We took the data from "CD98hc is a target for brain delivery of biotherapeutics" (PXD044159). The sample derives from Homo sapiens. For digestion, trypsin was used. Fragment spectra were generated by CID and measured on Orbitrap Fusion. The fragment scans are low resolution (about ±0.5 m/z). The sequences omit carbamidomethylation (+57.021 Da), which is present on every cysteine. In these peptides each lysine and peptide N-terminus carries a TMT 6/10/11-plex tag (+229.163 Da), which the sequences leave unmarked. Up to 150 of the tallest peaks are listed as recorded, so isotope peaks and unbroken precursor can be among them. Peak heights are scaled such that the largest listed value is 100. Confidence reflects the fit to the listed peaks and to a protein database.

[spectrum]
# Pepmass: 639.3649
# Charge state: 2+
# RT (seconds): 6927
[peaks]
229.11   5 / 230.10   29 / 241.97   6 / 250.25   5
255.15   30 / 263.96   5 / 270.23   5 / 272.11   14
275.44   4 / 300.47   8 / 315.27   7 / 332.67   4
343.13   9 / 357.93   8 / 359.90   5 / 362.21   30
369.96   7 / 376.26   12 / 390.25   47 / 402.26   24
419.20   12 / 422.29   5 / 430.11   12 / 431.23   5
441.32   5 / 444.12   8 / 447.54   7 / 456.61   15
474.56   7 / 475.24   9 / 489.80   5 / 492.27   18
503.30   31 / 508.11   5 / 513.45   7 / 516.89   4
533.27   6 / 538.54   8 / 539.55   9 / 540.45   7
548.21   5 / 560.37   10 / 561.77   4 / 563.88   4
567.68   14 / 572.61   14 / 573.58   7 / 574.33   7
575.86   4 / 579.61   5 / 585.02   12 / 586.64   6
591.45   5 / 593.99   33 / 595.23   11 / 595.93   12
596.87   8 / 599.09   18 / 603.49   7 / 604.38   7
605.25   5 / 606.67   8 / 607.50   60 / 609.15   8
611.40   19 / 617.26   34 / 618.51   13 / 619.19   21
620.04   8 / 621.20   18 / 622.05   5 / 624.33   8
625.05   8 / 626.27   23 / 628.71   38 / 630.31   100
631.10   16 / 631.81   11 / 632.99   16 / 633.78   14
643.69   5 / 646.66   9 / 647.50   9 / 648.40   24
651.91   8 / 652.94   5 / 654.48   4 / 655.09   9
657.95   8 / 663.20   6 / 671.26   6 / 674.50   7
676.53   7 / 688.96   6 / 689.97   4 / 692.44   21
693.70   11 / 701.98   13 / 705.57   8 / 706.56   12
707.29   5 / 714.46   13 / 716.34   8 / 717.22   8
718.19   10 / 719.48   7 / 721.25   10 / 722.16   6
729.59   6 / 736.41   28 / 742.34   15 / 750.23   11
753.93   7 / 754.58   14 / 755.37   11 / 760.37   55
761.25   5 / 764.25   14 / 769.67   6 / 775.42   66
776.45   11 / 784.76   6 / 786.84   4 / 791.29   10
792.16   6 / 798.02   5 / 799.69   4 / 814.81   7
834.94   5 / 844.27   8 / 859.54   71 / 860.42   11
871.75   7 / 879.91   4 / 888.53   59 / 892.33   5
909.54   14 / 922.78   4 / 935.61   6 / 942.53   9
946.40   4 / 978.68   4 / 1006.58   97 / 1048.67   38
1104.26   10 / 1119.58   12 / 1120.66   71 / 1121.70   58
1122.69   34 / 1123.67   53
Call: CLGSLVFPR 99%
PTMs: only the fixed ones; Calculated monoisotopic mass: 1276.7165 Da; Error: -1.0 ppm; Taxon: Homo sapiens; Residues the ladder does not order: P8-R9
Labelled peaks:
| m/z | ion |
|---|---|
| 272.11 | y2 |
| 419.20 | y3 |
| 775.42 | y7 |
| 888.53 | y8 |
| 390.25 | b1 |
| 503.30 | b2 |
| 560.37 | b3 |
| 647.50 | b4 |
| 760.37 | b5 |
| 859.54 | b6 |
| 1006.58 | b7 |
| 255.15 | y2-NH3 |
| 402.26 | y3-NH3 |
| 742.34 | b5-H2O |
| 362.21 | a1 |
| 475.24 | a2 |
| 630.31 | prec-H2O++ |
| 761.25 | b5 isotope |
| 776.45 | y7 isotope |
| 860.42 | b6 isotope |